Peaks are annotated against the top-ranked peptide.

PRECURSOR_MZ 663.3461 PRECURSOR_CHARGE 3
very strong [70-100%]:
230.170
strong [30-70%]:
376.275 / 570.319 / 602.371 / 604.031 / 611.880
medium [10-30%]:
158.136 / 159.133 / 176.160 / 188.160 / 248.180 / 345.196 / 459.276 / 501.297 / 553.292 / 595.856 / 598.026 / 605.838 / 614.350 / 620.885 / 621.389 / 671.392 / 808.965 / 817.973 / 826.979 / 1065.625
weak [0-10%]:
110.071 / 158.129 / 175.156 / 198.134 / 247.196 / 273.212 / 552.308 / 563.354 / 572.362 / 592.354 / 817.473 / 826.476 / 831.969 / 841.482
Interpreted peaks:
230.17  cleaved tag
345.20  b1
376.28  y1
501.30  b2
563.35  y6-98^2
570.32  b3-98
602.37  y3
611.88  y7-98^2
671.39  y4-98
Potential peptides: {"[TMT6plex]-DRS[Phospho]PPK[TMT6plex]S[Phospho]PEK[TMT6plex]": "99%"}
Calculated monoisotopic mass: 1987.0149 Da
Precursor mass error: +0.8 ppm
Explained intensity: 44%
Bond coverage: 4 of 9
Protein: Serine/arginine repetitive matrix protein 2 (SRRM2, Q9UQ35)
Observed mass: 1987.016 Da
Stretches of unproven order: S3-S7, P8-E9

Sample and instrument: The sample was taken from Homo sapiens. Conditions of this sample: strain: KKU-100; material: biliary tract cancer cells; extract: IMAC phosphopeptide enrichment. Digestion enzyme: trypsin. Run on Q Exactive.